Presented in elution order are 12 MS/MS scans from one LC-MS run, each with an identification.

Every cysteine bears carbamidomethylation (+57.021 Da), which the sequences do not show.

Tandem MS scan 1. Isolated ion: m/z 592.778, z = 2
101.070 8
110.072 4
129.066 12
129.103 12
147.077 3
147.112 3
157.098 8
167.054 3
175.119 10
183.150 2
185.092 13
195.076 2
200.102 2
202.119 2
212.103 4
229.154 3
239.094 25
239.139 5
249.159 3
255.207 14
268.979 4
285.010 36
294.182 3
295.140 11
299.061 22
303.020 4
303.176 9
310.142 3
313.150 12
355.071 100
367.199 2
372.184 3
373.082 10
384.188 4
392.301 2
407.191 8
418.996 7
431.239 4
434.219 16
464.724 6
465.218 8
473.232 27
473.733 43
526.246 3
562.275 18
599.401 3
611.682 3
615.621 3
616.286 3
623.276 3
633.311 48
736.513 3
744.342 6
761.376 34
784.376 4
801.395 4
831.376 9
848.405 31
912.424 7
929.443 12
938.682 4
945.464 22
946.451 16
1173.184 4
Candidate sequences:
  (pyro)-QQPSQAQMQR (confidence 99%)
Peak annotations: 101.070 is imm. Q, 175.119 is y1, 212.103 is a2, 295.140 is int(QPS-H2O), 303.176 is y2, 313.150 is int(QPS), 384.188 is int(PSQA), 434.219 is y3, 464.724 is y8-NH3^2, 473.232 is y8^2, 562.275 is y4, 616.286 is y5-NH3, 623.276 is b6, 633.311 is y5, 744.342 is y6-NH3, 761.376 is y6, 831.376 is y7-NH3, 848.405 is y7, 945.464 is y8

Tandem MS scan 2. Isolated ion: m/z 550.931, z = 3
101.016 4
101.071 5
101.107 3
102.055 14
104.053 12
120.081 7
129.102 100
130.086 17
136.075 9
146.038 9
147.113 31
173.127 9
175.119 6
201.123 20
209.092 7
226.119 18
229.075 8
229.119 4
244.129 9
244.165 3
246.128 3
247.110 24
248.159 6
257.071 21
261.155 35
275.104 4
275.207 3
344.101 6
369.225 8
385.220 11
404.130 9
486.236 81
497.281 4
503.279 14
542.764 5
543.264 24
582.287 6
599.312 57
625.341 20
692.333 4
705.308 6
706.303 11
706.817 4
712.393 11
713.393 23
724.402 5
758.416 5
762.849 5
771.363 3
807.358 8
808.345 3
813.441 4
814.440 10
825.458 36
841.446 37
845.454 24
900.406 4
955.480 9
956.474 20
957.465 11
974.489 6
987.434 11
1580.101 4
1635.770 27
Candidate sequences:
  KIDIENMDQECKK (confidence 90%)
Peak annotations: 101.071 is imm. Q, 101.107 is a1, 102.055 is imm. E, 104.053 is imm. M, 129.102 is y1-H2O, 130.086 is y1-NH3, 147.113 is y1, 275.207 is y2, 692.333 is y5, 705.308 is y11^2, 713.393 is b6, 807.358 is y6

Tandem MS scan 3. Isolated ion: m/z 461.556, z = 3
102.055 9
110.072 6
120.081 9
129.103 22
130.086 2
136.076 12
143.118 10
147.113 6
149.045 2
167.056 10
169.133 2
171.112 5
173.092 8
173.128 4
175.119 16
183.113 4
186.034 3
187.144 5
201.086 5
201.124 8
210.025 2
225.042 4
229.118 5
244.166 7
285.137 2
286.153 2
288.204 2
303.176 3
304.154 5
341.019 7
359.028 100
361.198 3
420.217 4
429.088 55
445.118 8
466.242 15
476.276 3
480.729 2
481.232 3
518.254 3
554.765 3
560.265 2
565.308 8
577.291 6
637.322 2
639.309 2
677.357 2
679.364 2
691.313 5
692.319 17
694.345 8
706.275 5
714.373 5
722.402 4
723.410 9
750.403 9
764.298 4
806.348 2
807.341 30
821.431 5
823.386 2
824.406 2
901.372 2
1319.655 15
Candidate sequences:
  M(ox)KFHEEVYQR (confidence 99%)
Peak annotations: 102.055 is imm. E, 110.072 is imm. H, 120.081 is imm. F, 136.076 is imm. Y, 175.119 is y1, 286.153 is y2-NH3, 303.176 is y2, 466.242 is y3, 480.729 is y7^2, 560.265 is b4, 565.308 is y4, 694.345 is y5, 823.386 is y6

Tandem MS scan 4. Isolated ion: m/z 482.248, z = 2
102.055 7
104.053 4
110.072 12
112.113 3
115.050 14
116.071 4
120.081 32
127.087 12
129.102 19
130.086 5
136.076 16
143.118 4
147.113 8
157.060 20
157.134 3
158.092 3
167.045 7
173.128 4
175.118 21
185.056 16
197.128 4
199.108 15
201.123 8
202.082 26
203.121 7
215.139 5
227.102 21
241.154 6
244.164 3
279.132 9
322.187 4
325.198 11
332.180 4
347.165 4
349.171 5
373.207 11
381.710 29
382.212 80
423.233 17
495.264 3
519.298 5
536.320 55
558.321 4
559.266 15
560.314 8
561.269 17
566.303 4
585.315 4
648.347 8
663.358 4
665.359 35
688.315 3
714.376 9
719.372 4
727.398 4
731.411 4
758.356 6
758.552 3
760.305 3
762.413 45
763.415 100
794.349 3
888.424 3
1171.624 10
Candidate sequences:
  SNPELTFR (confidence 99%)
Peak annotations: 102.055 is imm. E, 120.081 is imm. F, 158.092 is y1-NH3, 175.118 is y1, 185.056 is b2-NH3, 202.082 is b2, 322.187 is y2, 381.710 is y6^2, 423.233 is y3, 536.320 is y4, 665.359 is y5, 762.413 is y6

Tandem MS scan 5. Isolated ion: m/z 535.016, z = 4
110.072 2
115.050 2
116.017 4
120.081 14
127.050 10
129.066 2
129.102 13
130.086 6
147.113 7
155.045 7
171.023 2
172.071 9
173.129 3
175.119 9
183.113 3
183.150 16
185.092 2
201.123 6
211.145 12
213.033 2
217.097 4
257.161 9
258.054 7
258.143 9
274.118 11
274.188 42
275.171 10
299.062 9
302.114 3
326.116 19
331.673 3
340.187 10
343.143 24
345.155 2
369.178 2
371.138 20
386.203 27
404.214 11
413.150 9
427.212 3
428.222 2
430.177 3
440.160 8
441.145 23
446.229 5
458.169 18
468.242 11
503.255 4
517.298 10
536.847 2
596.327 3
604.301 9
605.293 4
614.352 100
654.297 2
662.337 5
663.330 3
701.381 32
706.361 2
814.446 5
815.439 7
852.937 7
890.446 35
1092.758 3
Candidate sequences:
  GNFDPSSRPHIDPLTNDVR (confidence 90%)
Peak annotations: 110.072 is imm. H, 120.081 is imm. F, 155.045 is b2-NH3, 172.071 is b2, 175.119 is y1, 257.161 is y2-NH3, 274.188 is y2, 302.114 is b3-NH3, 503.255 is y4, 604.301 is y5, 814.446 is y7

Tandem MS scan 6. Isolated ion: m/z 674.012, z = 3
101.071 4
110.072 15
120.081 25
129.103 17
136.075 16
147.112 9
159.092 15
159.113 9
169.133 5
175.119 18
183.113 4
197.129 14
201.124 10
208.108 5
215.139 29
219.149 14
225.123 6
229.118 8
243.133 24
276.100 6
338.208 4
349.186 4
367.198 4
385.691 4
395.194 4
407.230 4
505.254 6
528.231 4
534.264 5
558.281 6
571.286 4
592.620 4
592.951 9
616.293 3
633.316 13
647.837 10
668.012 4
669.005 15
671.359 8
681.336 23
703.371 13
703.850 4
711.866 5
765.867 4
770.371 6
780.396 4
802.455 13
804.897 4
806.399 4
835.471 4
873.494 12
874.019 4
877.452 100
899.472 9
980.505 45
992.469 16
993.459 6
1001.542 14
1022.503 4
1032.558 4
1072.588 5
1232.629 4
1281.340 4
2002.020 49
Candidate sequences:
  QPSVWQGGSLPLHQGLCR (confidence 90%)
Peak annotations: 101.071 is a1, 110.072 is imm. H, 159.092 is imm. W, 175.119 is y1, 208.108 is b2-H2O, 385.691 is y6^2, 395.194 is b4-NH3, 505.254 is y4, 616.293 is y5-NH3, 633.316 is y5, 647.837 is y12^2, 668.012 is precursor-H2O^3, 711.866 is y13^2, 770.371 is y6, 804.897 is y14^2, 980.505 is y8, 1022.503 is b10-H2O, 1232.629 is b12-H2O

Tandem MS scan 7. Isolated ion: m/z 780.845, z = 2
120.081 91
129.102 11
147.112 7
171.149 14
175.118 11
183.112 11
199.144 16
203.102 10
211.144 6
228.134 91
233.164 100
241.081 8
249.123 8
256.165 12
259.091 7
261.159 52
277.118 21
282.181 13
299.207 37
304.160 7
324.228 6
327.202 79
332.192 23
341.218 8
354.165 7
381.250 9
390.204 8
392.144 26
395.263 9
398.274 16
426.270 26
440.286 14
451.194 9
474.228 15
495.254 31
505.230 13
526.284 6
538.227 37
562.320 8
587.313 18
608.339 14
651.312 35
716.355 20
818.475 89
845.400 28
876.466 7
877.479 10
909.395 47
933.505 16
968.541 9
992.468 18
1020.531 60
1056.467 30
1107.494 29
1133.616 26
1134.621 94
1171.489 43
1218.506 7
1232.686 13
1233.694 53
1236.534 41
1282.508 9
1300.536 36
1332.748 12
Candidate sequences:
  LFEDFEELSM(ox)ER (confidence 99%)
Peak annotations: 120.081 is imm. F, 175.118 is y1, 233.164 is a2, 261.159 is b2, 304.160 is y2, 390.204 is b3, 392.144 is int(FED), 451.194 is y3, 474.228 is y4-CH4SO, 505.230 is b4, 538.227 is y4, 587.313 is y5-CH4SO, 651.312 is y5, 716.355 is y6-CH4SO, 845.400 is y7-CH4SO, 909.395 is y7, 992.468 is y8-CH4SO, 1056.467 is y8, 1107.494 is y9-CH4SO, 1171.489 is y9, 1236.534 is y10-CH4SO, 1300.536 is y10
Probable second peptide in the scan: AGVVVLSDPLLYGQK, charge 2, m/z 779.94; its peaks: 147.112 is y1, 228.134 is b3, 327.202 is b4, 332.192 is y3, 426.270 is b5, 495.254 is y4, 608.339 is y5, 818.475 is y7, 933.505 is y8, 1020.531 is y9, 1133.616 is y10, 1232.686 is y11

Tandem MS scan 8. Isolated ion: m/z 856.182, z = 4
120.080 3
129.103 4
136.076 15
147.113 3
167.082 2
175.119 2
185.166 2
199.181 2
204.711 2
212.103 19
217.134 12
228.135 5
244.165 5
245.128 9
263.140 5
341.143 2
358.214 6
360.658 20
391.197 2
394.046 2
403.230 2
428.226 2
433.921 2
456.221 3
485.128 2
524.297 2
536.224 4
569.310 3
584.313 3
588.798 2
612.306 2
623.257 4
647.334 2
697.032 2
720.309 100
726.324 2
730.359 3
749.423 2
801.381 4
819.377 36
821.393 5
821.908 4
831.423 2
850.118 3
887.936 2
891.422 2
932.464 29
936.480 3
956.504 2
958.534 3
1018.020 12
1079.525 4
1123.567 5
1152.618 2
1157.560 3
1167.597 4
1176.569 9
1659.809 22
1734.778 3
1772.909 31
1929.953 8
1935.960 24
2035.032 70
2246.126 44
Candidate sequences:
  IKDEVKENPDQYSIIYVPNPFIVPSSNCR (confidence 99%)
Peak annotations: 120.080 is imm. F, 136.076 is imm. Y, 175.119 is y1, 212.103 is int(NP), 217.134 is int(PF-CO), 245.128 is int(PF), 263.140 is int(YV), 341.143 is int(ENP), 358.214 is int(PFI), 360.658 is y6^2, 456.221 is int(PNPF), 536.224 is y4, 569.310 is int(PNPFI), 588.798 is y10^2, 623.257 is y5, 720.309 is y6, 730.359 is b12^2, 819.377 is y7, 821.908 is b14-NH3^2, 932.464 is y8, 956.504 is b8, 1018.020 is b17^2, 1079.525 is y9, 1123.567 is b19^2, 1176.569 is y10, 1659.809 is b14, 1772.909 is b15, 1935.960 is b16, 2035.032 is b17, 2246.126 is b19

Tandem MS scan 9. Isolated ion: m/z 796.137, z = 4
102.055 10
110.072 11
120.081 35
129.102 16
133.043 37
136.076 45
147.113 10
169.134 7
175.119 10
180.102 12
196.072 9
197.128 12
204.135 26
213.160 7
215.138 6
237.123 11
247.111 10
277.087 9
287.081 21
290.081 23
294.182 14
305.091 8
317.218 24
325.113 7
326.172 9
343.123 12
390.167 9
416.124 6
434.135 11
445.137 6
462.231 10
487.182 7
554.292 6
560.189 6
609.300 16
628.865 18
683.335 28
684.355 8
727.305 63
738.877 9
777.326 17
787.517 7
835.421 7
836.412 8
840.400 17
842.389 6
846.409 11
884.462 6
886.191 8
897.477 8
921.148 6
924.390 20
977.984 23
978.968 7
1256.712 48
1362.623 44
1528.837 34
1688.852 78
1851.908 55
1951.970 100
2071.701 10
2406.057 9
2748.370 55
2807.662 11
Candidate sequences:
  GSCEPPVLM(ox)EITYCGTNPEDKPILFLGK (confidence 90%)
Peak annotations: 102.055 is imm. E, 120.081 is imm. F, 129.102 is y1-H2O, 133.043 is imm. C(cam), 136.076 is imm. Y, 147.113 is y1, 169.134 is int(PV-CO), 197.128 is int(PV), 204.135 is y2, 213.160 is int(VL), 215.138 is int(IT), 277.087 is int(M(ox)E), 287.081 is b3-H2O, 290.081 is int(CE), 294.182 is int(PPV), 305.091 is b3, 317.218 is y3, 390.167 is int(LM(ox)E), 416.124 is b4-H2O, 434.135 is b4, 628.865 is y11^2, 727.305 is b7, 787.517 is y7, 836.412 is y15-NH3^2, 840.400 is b8, 884.462 is y23^3, 1256.712 is y11, 1528.837 is y14, 1688.852 is y15, 1851.908 is y16, 2748.370 is y24

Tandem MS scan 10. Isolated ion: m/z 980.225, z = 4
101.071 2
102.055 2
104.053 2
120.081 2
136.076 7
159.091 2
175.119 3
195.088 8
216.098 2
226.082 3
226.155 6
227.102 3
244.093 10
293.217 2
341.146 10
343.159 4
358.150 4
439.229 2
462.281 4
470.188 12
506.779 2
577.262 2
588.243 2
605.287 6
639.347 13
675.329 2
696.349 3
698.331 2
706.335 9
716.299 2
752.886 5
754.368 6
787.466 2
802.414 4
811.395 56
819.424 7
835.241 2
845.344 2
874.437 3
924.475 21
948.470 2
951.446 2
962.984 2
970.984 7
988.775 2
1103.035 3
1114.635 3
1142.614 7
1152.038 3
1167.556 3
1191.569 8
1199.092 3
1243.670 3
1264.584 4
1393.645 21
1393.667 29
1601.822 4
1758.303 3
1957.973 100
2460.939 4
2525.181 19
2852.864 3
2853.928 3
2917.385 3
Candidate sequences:
  KPHVPDQPITDYINQFM(ox)QNIEPENEIGDSLTYR (confidence 90%)
Peak annotations: 101.071 is imm. Q, 102.055 is imm. E, 104.053 is imm. M, 120.081 is imm. F, 136.076 is imm. Y, 175.119 is y1, 226.155 is b2, 341.146 is int(PDQ), 439.229 is y3, 462.281 is b4, 470.188 is int(EPEN), 506.779 is b9^2, 639.347 is y5, 696.349 is b12^2, 752.886 is b13^2, 754.368 is y6, 802.414 is b7, 811.395 is y7, 924.475 is y8, 1167.556 is y10, 1393.667 is y12, 1601.822 is b14-NH3, 2525.181 is b21
Probable second peptide in the scan: GHYTEGAELVDSVLDVVR, charge 2, m/z 979.99; its peaks: 195.088 is b2, 358.150 is b3, 588.243 is b5, 716.299 is b7, 787.466 is y7, 845.344 is b8

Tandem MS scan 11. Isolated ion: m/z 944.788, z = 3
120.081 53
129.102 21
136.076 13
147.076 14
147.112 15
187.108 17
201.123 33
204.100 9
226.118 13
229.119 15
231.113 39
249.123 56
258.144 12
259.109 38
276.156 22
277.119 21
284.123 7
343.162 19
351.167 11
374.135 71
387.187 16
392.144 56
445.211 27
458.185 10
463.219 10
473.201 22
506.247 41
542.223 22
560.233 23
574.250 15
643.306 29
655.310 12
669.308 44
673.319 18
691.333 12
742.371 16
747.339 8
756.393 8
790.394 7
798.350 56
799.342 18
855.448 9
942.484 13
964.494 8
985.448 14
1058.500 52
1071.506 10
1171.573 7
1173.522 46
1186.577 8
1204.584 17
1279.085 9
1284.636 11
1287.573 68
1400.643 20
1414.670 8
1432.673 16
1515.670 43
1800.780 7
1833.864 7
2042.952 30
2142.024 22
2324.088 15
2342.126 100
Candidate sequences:
  EFDVSLVNKDGIDINDLFEYTEEK (confidence 99%)
Peak annotations: 120.081 is imm. F, 129.102 is y1-H2O, 136.076 is imm. Y, 147.112 is y1, 187.108 is int(VS), 201.123 is int(SL), 229.119 is int(ID), 249.123 is a2, 258.144 is y2-H2O, 259.109 is b2-H2O, 276.156 is y2, 277.119 is b2, 343.162 is int(DIN), 374.135 is b3-H2O, 387.187 is y3-H2O, 392.144 is b3, 458.185 is int(DIND), 473.201 is b4-H2O, 506.247 is y4, 560.233 is b5-H2O, 669.308 is y5, 673.319 is b6-H2O, 691.333 is b6, 790.394 is b7, 798.350 is y6, 1058.500 is y8, 1071.506 is y18^2, 1171.573 is y20^2, 1173.522 is y9, 1186.577 is b11-H2O, 1204.584 is b11, 1279.085 is b22^2, 1287.573 is y10, 1400.643 is y11, 1414.670 is b13-H2O, 1432.673 is b13, 1515.670 is y12, 2042.952 is y17, 2142.024 is y18, 2324.088 is y20-H2O, 2342.126 is y20

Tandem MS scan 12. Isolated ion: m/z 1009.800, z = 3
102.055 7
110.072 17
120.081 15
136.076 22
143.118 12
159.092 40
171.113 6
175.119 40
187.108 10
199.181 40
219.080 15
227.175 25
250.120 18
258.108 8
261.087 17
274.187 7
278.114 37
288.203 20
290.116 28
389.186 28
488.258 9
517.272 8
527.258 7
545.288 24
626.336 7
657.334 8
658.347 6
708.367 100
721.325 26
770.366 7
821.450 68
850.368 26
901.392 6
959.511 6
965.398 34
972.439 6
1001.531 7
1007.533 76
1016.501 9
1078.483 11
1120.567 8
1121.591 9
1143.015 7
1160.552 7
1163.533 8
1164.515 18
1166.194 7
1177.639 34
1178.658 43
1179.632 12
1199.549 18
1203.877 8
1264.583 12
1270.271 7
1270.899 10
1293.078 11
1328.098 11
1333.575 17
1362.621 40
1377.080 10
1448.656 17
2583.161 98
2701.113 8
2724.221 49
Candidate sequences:
  SMAVVGVGLEGIGFNELEM(ox)LDEGM(ox)ENVR (confidence 90%)
Peak annotations: 102.055 is imm. E, 120.081 is imm. F, 175.119 is y1, 219.080 is b2, 274.187 is y2, 290.116 is b3, 389.186 is b4, 488.258 is b5, 517.272 is y4, 626.336 is b7-H2O, 657.334 is y6-CH4SO, 721.325 is y6, 850.368 is y7, 965.398 is y8, 1078.483 is y9

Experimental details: The biological source of the sample is Drosophila melanogaster. Protein cleavage by trypsin. For these measurements the instrument was Q Exactive.